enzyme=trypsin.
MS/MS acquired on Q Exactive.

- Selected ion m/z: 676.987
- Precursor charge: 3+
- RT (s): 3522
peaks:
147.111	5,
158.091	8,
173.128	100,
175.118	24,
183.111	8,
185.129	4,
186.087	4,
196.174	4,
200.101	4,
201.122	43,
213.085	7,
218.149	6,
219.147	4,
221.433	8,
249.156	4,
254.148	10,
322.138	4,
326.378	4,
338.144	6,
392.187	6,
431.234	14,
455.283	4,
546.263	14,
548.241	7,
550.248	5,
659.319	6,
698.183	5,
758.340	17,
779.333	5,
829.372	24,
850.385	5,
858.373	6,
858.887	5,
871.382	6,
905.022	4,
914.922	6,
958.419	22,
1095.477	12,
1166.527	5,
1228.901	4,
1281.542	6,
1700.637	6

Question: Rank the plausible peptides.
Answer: TVLSAYLDAHEAPDDQQR [0.99]

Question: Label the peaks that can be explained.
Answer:
  158.091 y1-NH3+
  173.128 a2+
  175.118 y1+
  183.111 b2-H2O+
  201.122 b2+
  213.085 internal PD
  322.138 internal SAY
  338.144 internal AHE
  431.234 y3+
  546.263 y4+
  548.241 y9++
  758.340 y6+
  829.372 y7+
  858.373 y15++
  914.922 y16++
  958.419 y8+
  1095.477 y9+
  1281.542 y11+

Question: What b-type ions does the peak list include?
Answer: b2.

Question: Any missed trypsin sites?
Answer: No, none.

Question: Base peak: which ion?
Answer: m/z 173.128 is assigned as a2+, that is, the first 2 residues (TV), charge 1+, minus CO.

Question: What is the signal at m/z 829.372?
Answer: m/z 829.372 is due to y7+, that is, the last 7 residues (APDDQQR), charge 1+.